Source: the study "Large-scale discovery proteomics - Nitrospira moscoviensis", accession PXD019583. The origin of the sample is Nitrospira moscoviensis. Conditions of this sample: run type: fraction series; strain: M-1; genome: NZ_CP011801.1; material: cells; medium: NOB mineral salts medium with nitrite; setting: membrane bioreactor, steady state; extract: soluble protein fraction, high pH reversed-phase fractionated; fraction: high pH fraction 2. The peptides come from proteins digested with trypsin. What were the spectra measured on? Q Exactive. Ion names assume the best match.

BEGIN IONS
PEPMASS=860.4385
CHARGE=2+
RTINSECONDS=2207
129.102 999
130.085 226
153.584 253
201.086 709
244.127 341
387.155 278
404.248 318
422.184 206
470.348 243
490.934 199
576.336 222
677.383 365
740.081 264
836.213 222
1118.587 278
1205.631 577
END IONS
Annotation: y4 404.248, y6 +TA 576.336, y7 +T 677.383, y11 1118.587, y12 +S 1205.631, b2 +AE 201.086, b4 +AD 387.155, y1-18 129.102, y1-17 130.085, a3 244.127
Putative peptide: AEADKSAQEITTASGLK - 0.90
Molecular formula: C71H122N20O29
Calculated monoisotopic mass: 1718.8687 Da
Mass error: -3.6 ppm
Backbone bonds with an ion: 7 of 16
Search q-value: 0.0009
Measured neutral mass: 1718.862 Da
Specificity: one end was not made by the enzyme
Order not fixed by the main ion series: A1-E2, A3-D4, A7-I10, T12-A13, S14-K17